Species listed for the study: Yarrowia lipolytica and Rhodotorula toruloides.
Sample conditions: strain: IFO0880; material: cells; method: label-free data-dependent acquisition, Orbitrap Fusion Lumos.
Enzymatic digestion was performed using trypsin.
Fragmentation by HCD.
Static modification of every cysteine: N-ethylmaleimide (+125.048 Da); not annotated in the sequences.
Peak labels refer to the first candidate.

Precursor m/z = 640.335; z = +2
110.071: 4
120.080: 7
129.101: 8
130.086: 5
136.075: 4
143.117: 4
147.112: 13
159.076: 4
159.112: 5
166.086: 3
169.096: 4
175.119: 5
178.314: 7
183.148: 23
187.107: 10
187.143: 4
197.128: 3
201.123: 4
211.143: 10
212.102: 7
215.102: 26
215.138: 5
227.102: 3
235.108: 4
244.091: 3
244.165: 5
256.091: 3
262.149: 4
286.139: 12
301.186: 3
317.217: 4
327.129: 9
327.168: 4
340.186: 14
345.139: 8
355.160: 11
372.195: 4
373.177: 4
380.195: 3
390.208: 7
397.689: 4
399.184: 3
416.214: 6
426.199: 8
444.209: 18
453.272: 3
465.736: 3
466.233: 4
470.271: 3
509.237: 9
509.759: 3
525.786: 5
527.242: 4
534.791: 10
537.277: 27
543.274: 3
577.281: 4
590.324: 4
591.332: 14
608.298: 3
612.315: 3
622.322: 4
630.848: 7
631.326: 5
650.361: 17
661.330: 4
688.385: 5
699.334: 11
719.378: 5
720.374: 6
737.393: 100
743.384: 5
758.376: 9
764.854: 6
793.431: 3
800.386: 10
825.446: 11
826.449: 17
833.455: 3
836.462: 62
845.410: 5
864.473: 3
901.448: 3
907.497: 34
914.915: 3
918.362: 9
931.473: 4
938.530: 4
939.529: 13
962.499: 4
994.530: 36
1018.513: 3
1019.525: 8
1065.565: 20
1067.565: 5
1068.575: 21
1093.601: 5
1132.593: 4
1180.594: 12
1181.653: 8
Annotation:
ion	m/z
immonium F	120.080
AS internal	159.076
y(1)	175.119
a(2)	187.107
SL internal	201.123
b(2)	215.102
y(2)	262.149
b(3)	286.139
N[+0.9840]ASA internal	345.139
b(4)-18	355.160
y(3)-18	372.195
y(3)	390.208
a(5)	416.214
b(5)-18	426.199
b(5)	444.209
y(4)	537.277
b(6)	543.274
precursor-18^2	631.326
y(5)	650.361
y(6)-18	719.378
y(6)	737.393
y(7)	836.462
y(8)	907.497
y(9)	994.530
b(10)	1018.513
y(10)	1065.565
y(11)	1180.594
Best match: VN[+0.9840]ASAVSLFQSR
Est. probability: 99%
Next best: -
Mods: deamidation on N2; Chemical formula: C55H90N16O19; Calculated mass: 1278.6568 Da; Explained intensity: 51%; Source protein: Cytochrome b-c1 complex subunit Rieske, mitochondrial (FGENESH: predicted gene_4.93, A0A0K3CGZ5); Position in protein: 73-84